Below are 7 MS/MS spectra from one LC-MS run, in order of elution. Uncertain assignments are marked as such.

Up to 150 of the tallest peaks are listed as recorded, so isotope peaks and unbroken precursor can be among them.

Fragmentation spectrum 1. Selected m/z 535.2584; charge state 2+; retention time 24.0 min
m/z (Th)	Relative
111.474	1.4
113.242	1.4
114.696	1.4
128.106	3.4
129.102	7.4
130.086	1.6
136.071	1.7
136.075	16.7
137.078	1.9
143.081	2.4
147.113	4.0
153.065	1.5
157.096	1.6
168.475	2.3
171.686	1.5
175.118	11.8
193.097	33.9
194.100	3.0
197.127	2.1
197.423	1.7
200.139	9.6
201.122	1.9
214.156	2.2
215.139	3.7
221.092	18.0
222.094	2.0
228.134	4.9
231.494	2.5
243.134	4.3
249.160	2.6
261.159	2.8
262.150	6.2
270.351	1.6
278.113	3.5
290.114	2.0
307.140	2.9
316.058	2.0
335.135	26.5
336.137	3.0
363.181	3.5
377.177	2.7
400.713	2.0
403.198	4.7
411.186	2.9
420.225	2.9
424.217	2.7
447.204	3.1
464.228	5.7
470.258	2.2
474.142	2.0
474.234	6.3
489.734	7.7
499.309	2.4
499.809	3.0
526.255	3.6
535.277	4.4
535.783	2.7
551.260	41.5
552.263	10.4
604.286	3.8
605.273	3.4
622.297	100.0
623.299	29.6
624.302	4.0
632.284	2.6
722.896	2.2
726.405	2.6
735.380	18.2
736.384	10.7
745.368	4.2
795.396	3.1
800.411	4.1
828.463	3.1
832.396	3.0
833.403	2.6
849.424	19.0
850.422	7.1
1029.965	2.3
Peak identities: 175.12 (y1); 363.18 (y3); 464.23 (y4); 551.26 (y5); 622.30 (y6); 735.38 (y7); 849.42 (y8); 221.09 (b2); 335.14 (b3); 447.20 (y4-17); 604.29 (y6-18); 605.27 (y6-17); 832.40 (y8-17); 193.10 (a2); 307.14 (a3); 526.26 (precursor-18^2); 200.14 (int. NI-28); 228.13 (int. NI); 278.11 (int. YN); 290.11 (int. TGM); 136.08 (immonium Y); 137.08 (immonium Y 13C); 194.10 (a2 13C); 222.09 (b2 13C); 336.14 (b3 13C); 552.26 (y5 13C); 623.30 (y6 13C); 624.30 (y6 13C2); 736.38 (y7 13C); 833.40 (y8-17 13C); 850.42 (y8 13C)
Potential peptides:
  GYNIASTGMR, probability 99%
Precursor mass error: +0.0 ppm
Cleavages seen: 7 of 9

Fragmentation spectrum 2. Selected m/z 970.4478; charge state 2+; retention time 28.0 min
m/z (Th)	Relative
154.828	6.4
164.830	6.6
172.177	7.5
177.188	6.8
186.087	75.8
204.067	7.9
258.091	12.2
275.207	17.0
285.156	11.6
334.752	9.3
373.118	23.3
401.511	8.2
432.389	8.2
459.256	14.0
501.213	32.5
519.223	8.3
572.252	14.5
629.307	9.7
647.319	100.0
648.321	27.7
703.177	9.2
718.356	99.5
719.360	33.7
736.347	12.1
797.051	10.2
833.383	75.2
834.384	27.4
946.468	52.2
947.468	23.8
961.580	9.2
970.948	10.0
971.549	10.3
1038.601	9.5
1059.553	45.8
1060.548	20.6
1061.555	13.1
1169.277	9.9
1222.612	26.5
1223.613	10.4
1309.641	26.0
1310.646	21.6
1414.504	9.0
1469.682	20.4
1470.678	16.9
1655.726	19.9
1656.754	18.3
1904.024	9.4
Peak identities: 275.21 (y2); 647.32 (y5); 718.36 (y6); 833.38 (y7); 946.47 (y8); 1059.55 (y9); 1222.61 (y10); 1309.64 (y11); 1469.68 (y12); 186.09 (b2); 285.16 (b3); 629.31 (y5-18); 258.09 (int. PC[Carbamidomethyl]); 373.12 (int. PC[Carbamidomethyl]D); 501.21 (int. PC[Carbamidomethyl]DK); 648.32 (y5 13C); 719.36 (y6 13C); 834.38 (y7 13C); 947.47 (y8 13C); 1060.55 (y9 13C); 1061.56 (y9 13C2); 1223.61 (y10 13C); 1310.65 (y11 13C); 1470.68 (y12 13C)
Potential peptides:
  ANVGEC[Carbamidomethyl]SYLIDAPC[Carbamidomethyl]DKK, probability 99%
Precursor mass error: -0.3 ppm
Cleavages seen: 11 of 16

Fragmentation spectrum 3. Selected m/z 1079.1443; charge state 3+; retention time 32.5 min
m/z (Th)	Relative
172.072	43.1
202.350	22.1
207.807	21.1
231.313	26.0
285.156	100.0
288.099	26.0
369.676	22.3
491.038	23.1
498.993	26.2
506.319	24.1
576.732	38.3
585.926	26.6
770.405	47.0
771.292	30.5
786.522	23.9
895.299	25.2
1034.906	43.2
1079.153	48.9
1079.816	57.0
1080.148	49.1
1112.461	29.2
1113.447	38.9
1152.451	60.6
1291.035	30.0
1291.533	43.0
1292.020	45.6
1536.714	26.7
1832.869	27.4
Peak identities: 1152.45 (y10); 576.73 (y10^2); 1112.46 (y21^2); 1291.04 (y24^2); 172.07 (b2); 285.16 (b3); 770.41 (b7); 1079.15 (precursor^3); 1291.53 (y24^2 13C)
Potential peptides:
  NGLLEKDIEGVGNQLDTDGDGRGDAC[Carbamidomethyl]DNC[Carbamidomethyl]K, probability 60%

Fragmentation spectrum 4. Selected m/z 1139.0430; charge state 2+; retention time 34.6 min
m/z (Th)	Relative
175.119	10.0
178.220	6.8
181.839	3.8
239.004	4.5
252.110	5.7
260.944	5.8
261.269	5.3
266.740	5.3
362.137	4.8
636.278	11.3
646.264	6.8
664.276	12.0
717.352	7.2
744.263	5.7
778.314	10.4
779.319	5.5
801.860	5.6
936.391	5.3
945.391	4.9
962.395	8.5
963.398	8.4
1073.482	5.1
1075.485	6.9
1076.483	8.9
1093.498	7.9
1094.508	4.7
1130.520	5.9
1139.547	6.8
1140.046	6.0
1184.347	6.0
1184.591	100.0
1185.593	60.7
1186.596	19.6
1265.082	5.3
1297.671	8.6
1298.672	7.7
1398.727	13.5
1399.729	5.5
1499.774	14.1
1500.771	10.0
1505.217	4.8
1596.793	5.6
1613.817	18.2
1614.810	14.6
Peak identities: 175.12 (y1); 717.35 (y6); 1184.59 (y10); 1297.67 (y11); 1398.73 (y12); 1499.77 (y13); 1613.82 (y14); 664.28 (b5); 778.31 (b6); 1093.50 (b9); 1596.79 (y14-17); 362.14 (b3-18); 646.26 (b5-18); 962.40 (b8-18); 1075.49 (b9-18); 636.28 (a5); 1130.52 (precursor-17^2); 252.11 (int. HN); 779.32 (b6 13C); 963.40 (b8-18 13C); 1076.48 (b9-18 13C); 1094.51 (b9 13C); 1185.59 (y10 13C); 1186.60 (y10 13C2); 1298.67 (y11 13C); 1399.73 (y12 13C); 1500.77 (y13 13C); 1614.81 (y14 13C)
Potential peptides:
  ESYFHNTTIPQIEAVQEDR, probability 90%
Precursor mass error: +0.2 ppm
Cleavages seen: 7 of 18

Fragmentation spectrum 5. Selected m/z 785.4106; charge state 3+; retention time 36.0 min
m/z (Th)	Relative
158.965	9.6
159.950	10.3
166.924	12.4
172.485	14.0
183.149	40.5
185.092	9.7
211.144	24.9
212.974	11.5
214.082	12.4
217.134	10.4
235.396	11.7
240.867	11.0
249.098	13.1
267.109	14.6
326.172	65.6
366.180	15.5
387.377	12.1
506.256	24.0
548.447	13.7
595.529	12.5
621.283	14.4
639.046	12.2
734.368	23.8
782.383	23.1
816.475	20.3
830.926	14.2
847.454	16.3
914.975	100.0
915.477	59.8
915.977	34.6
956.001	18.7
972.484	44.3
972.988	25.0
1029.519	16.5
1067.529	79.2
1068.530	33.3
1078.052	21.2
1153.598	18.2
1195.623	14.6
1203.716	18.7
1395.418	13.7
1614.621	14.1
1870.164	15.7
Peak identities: 506.26 (y5); 621.28 (y6); 734.37 (y7); 847.45 (y8); 830.93 (y15^2); 914.98 (y17^2); 972.48 (y18^2); 1067.53 (b20-17^2); 326.17 (int. PLD); 915.48 (y17^2 13C); 915.98 (y17^2 13C2); 972.99 (y18^2 13C)
Potential peptides:
  LSPLDPAQNTEVNKIIDSNTGK, probability 90%
Precursor mass error: -1.1 ppm
Cleavages seen: 7 of 21

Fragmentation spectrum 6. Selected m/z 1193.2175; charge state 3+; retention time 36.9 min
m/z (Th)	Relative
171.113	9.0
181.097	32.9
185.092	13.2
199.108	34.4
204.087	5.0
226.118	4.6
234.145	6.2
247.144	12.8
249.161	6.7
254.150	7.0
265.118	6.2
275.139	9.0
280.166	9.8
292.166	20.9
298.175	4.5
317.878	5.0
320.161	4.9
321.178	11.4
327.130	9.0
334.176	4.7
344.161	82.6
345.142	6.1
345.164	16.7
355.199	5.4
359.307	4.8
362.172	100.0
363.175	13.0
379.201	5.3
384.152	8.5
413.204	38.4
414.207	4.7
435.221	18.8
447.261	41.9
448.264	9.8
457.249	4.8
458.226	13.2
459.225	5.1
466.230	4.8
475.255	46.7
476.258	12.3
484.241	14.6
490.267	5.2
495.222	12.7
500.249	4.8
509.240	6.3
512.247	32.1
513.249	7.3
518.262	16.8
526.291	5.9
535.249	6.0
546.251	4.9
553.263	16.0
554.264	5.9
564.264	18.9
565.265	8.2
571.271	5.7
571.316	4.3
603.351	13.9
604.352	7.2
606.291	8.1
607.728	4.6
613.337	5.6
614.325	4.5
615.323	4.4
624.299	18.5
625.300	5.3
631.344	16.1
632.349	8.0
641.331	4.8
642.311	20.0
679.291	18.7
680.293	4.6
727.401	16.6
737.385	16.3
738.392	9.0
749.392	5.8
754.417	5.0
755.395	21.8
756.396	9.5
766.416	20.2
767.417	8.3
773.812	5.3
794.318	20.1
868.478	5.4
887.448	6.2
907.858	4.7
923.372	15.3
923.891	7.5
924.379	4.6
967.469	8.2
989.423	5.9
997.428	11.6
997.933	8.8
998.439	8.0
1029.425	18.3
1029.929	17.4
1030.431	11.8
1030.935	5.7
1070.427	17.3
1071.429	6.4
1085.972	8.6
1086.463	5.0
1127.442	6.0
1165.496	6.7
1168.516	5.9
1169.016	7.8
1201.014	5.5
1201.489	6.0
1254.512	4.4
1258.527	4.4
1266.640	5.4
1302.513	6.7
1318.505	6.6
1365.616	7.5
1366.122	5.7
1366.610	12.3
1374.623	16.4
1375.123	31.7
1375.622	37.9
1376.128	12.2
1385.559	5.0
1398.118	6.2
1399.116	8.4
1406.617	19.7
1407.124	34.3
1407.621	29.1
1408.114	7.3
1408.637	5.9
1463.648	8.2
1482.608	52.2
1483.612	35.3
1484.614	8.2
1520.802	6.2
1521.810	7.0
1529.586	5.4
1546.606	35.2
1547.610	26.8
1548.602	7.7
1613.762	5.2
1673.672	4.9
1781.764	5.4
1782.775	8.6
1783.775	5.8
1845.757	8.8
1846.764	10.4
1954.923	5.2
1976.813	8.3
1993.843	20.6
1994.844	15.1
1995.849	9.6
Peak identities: 234.15 (y2); 321.18 (y3); 435.22 (y4); 564.26 (y5); 679.29 (y6); 794.32 (y7); 1070.43 (y9); 1302.51 (y11); 1546.61 (y13); 773.81 (y13^2); 1845.76 (y16); 1029.43 (y18^2); 1085.97 (y19^2); 1406.62 (y26^2); 292.17 (b2); 490.27 (b4); 766.42 (b6); 1520.80 (b14); 546.25 (y5-18); 1385.56 (y12-64); 1482.61 (y13-64); 1529.59 (y13-17); 1781.76 (y16-64); 1993.84 (y18-64); 997.43 (y18-64^2); 1374.62 (y26-64^2); 1398.12 (y26-17^2); 275.14 (b2-17); 749.39 (b6-17); 280.17 (int. LPS-18); 298.18 (int. LPS); 344.16 (int. PTY-18); 345.14 (int. DASA); 362.17 (int. PTY); 384.15 (int. PDGN); 413.20 (int. PSID); 475.26 (int. PTYL); 484.24 (int. PSIDA); 512.25 (int. PDGNK); 571.27 (int. PSIDAS); 345.16 (int. PTY-18 13C); 363.18 (int. PTY 13C); 414.21 (int. PSID 13C); 476.26 (int. PTYL 13C); 513.25 (int. PDGNK 13C); 565.27 (y5 13C); 680.29 (y6 13C); 767.42 (b6 13C); 997.93 (y18-64^2 13C); 998.44 (y18-64^2 13C2); 1029.93 (y18^2 13C); 1030.43 (y18^2 13C2); 1030.94 (y18^2 13C3); 1071.43 (y9 13C); 1375.12 (y26-64^2 13C); 1375.62 (y26-64^2 13C2); 1376.13 (y26-64^2 13C3); 1407.12 (y26^2 13C); 1407.62 (y26^2 13C2); 1408.11 (y26^2 13C3); 1483.61 (y13-64 13C); 1484.61 (y13-64 13C2); 1521.81 (b14 13C); 1547.61 (y13 13C); 1548.60 (y13 13C2); 1782.78 (y16-64 13C); 1783.78 (y16-64 13C2); 1846.76 (y16 13C); 1994.84 (y18-64 13C); 1995.85 (y18-64 13C2)
Potential peptides:
  YKPTYLPSIDASALPDGNKPM[Oxidation]TMFEDDENSSK, probability 70%
  YKPTYLPSIDASALPDGNKPMTM[Oxidation]FEDDENSSK, probability 25%

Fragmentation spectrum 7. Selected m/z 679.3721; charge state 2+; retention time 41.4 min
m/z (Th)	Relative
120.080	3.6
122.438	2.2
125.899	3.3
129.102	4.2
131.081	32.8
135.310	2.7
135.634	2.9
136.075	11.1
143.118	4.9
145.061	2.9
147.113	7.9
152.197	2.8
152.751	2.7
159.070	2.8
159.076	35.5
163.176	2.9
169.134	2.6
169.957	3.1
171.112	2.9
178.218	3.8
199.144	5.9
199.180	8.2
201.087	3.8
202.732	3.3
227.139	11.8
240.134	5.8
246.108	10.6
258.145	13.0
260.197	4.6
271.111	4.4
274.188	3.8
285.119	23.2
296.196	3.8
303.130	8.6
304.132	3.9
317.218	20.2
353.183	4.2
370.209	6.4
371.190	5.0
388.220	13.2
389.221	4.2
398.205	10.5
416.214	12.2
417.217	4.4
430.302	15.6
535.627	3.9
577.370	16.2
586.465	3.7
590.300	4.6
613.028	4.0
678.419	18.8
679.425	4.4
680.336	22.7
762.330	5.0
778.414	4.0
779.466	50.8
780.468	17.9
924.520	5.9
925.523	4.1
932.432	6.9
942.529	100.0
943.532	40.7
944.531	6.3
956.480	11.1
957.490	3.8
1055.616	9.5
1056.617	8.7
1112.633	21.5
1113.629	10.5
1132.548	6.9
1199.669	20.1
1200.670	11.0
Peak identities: 147.11 (y1); 260.20 (y2); 317.22 (y3); 430.30 (y4); 577.37 (y5); 779.47 (y7); 942.53 (y8); 1055.62 (y9); 1112.63 (y10); 1199.67 (y11); 159.08 (b2); 246.11 (b3); 303.13 (b4); 416.21 (b5); 129.10 (y1-18); 924.52 (y8-18); 285.12 (b4-18); 398.21 (b5-18); 131.08 (a2); 388.22 (a5); 143.12 (int. GL-28); 145.06 (int. SG); 171.11 (int. GL); 240.13 (int. SGL-18); 258.15 (int. SGL); 120.08 (immonium F); 136.08 (immonium Y); 304.13 (b4 13C); 389.22 (a5 13C); 417.22 (b5 13C); 780.47 (y7 13C); 925.52 (y8-18 13C); 943.53 (y8 13C); 944.53 (y8 13C2); 1056.62 (y9 13C); 1113.63 (y10 13C); 1200.67 (y11 13C)
Potential peptides:
  SASGLYTTFLGLK, probability 99%
Precursor mass error: +0.5 ppm
Cleavages seen: 10 of 12

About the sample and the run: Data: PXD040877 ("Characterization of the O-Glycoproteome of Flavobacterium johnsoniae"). The sample material stems from Flavobacterium johnsoniae UW101. Conditions of this sample: strain: UW101; extract: SDS-PAGE gel bands, trypsin digest. Proteolytic enzyme: trypsin. MS instrument: Orbitrap Fusion Lumos.